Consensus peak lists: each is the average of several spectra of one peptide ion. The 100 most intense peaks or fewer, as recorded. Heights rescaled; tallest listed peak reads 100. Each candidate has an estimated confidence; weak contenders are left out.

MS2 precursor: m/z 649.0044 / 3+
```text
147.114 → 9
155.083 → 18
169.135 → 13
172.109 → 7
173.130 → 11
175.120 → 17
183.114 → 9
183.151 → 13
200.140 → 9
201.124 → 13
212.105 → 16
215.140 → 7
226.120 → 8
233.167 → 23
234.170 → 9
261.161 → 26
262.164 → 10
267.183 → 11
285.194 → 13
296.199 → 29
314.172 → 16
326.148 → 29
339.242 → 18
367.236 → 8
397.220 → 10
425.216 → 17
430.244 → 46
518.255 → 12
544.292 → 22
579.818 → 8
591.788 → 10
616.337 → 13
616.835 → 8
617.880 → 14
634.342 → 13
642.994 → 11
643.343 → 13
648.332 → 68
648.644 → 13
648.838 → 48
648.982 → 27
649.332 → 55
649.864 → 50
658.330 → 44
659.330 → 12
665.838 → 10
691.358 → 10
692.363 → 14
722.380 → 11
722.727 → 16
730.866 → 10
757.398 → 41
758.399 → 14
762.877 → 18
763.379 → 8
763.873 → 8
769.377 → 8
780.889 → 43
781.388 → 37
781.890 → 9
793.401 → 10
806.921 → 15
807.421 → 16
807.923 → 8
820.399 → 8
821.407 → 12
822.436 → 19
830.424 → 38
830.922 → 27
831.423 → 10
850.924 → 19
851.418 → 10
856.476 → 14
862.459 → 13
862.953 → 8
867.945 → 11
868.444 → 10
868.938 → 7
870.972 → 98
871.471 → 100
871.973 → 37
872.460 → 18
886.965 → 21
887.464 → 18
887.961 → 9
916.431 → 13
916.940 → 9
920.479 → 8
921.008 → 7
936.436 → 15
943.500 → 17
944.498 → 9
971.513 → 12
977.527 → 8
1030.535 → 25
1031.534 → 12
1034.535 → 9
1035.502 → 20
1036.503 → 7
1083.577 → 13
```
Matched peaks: y1 +R = 175.120; y4 +PTG = 430.244; y5 +N = 544.292; y6 +N = 658.330; y7 +V = 757.398; y8 +V = 856.476; y9 +S = 943.500; y10 +S = 1030.535; y11 2+ +K = 579.818; y13 2+ +GD = 665.838; y15 2+ +TE = 780.889; y16 2+ +V = 830.424; y17 2+ +I = 886.965; b15 2+ = 806.921; b3-H2O = 367.236; b7-H2O = 769.377; b13-H2O 2+ = 692.363; internal-NNP = 326.148; internal-VNNP = 425.216; y6 isotope = 659.330; y7 isotope = 758.399; y15 2+ isotope = 781.388; y15 2+ 2nd isotope = 781.890; b15 2+ isotope = 807.421; b15 2+ 2nd isotope = 807.923; y16 2+ isotope = 830.922; y16 2+ 2nd isotope = 831.423; y17 2+ isotope = 887.464; y17 2+ 2nd isotope = 887.961; y9 isotope = 944.498; y10 isotope = 1031.534
Rank 1: K(+43.99)IVTEGDKSSVVNNPTGR
Match probability: 99%
Close rivals: -
PTMs: carboxylation on K1; Elemental formula: C80H137N25O31; Calculated mass: 1943.9912 Da; Residues the ladder does not order: T4-E5, G6-D7, T16-G17

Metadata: The origin of the sample is Escherichia coli. The technique used to fragment the peptides was HCD.